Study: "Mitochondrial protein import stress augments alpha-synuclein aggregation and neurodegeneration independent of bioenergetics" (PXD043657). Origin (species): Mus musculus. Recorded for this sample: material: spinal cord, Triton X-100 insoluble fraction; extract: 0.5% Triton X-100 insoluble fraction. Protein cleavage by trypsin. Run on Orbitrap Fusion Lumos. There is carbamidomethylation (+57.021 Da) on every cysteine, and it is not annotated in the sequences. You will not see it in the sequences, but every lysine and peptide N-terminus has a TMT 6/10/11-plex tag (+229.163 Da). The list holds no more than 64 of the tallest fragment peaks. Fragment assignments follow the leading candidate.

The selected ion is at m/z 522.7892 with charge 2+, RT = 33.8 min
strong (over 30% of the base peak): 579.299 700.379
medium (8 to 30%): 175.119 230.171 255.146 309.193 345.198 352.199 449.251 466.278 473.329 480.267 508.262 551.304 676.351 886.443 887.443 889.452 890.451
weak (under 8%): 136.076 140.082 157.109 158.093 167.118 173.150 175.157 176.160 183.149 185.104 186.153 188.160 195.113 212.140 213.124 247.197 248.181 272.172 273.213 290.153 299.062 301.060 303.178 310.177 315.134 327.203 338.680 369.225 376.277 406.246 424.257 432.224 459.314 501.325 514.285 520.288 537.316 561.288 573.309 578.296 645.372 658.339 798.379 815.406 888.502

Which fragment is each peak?
b3	579.30
y6	700.38
b2	508.26
y4	466.28
b1	345.20
y1	175.12
y4-NH3	449.25
y3-NH3	352.20
tag ion	230.17
a2	480.27
a3	551.30
y2-NH3	255.15
b4	676.35
y5	537.32
y3	369.23
y2	272.17
imm Y	136.08
internal-PP	195.11
y1-NH3	158.09
b3-H2O	561.29
y1-H2O	157.11
b4-H2O	658.34
internal-PP-CO	167.12
y5-NH3	520.29

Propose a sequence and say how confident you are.
DYAPPPR
Confidence in the match: 0.99
Close rivals: none